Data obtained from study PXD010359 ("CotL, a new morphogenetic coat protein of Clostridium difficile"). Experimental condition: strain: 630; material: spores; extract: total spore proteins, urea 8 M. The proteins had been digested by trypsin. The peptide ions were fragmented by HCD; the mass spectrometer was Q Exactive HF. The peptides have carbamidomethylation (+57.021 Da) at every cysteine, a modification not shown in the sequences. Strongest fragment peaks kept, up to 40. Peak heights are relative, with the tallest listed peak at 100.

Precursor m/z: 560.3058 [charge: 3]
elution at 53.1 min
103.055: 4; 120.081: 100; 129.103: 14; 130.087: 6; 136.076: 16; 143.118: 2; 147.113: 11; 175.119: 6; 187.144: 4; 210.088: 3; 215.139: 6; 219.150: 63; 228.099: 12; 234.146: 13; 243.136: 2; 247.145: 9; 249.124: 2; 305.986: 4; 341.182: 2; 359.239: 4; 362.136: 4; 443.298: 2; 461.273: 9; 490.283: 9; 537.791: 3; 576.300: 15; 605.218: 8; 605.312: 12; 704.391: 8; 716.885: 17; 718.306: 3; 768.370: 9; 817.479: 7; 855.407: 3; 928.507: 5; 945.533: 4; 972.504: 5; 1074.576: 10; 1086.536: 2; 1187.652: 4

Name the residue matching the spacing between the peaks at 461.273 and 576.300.
gap=115.027; residue=asparagine (N) with deamidation; residue mass=115.027

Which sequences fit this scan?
{"FVGSTLEQLKN[Deamidated]NLSK": "fairly confident"}

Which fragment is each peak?
147.113 (y1), 234.146 (y2), 461.273 (y4), 576.300 (y5), 704.391 (y6), 817.479 (y7), 945.533 (y8), 1074.576 (y9), 537.791 (y9 2+), 1187.652 (y10), 716.885 (y13 2+), 247.145 (b2), 129.103 (y1-H2O), 130.087 (y1-NH3), 928.507 (y8-NH3), 219.150 (a2), 187.144 (internal TL-CO), 215.139 (internal TL), 243.136 (internal LE), 120.081 (imm. F)